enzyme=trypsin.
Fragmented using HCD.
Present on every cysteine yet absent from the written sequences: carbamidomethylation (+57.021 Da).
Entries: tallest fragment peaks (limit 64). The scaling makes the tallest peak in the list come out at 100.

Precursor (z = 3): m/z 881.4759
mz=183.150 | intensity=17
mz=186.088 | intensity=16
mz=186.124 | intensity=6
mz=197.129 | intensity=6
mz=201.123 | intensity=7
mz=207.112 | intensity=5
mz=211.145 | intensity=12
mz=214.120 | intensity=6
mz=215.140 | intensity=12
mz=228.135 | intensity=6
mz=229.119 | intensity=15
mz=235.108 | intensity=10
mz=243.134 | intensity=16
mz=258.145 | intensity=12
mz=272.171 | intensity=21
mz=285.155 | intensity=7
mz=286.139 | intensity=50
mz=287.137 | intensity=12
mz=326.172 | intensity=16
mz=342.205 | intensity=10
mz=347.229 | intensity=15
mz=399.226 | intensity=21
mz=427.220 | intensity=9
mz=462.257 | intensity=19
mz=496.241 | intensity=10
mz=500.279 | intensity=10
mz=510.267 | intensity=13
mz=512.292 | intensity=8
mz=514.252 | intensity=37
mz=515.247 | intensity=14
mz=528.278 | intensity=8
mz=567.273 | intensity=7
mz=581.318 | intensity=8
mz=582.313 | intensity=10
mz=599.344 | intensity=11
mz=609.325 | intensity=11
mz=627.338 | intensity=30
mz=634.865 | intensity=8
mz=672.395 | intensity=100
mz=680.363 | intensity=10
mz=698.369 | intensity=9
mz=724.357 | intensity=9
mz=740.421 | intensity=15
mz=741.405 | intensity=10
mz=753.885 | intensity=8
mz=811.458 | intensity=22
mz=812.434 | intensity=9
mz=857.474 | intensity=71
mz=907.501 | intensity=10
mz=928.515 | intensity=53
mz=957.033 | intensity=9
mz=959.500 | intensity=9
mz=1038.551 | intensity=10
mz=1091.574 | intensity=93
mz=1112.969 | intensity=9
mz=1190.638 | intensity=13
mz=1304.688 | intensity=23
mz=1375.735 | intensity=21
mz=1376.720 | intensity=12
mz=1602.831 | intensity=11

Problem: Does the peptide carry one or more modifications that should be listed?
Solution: The answer is no.

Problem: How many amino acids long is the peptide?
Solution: 27 residues in total.

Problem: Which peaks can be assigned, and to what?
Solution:
347.23 → y3
462.26 → y4
672.40 → y6
857.47 → y8
928.52 → y9
1091.57 → y10
1190.64 → y11
1304.69 → y12
1375.74 → y13
286.14 → b3
399.23 → b4
514.25 → b5
627.34 → b6
740.42 → b7
811.46 → b8
496.24 → b5-H2O
609.33 → b6-H2O
258.15 → a3
599.34 → a6
183.15 → int PL-CO
186.09 → int AN
186.12 → int NV-CO
201.12 → int TV
207.11 → int YA-CO
211.15 → int PL
214.12 → int NV
228.14 → int GGI
229.12 → int ID
235.11 → int YA
285.16 → int ANV
287.14 → int GTAG
326.17 → int PLD
342.21 → int IID
427.22 → int PLDT

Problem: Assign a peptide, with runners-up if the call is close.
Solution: DGIIDLLAGTAGGIANVYAGQPLDTVK - confident, 99%

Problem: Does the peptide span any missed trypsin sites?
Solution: Zero missed sites.

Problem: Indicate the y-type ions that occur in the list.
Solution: y3, y4, y6, y8, y9, y10, y11, y12 and y13.

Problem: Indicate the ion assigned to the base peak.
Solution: m/z: 672.395 | Ion: y6 | Description: the last 6 residues (PLDTVK), charge 1+

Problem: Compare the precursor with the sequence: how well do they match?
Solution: theoretical_mz=881.4727; error=+3.6 ppm.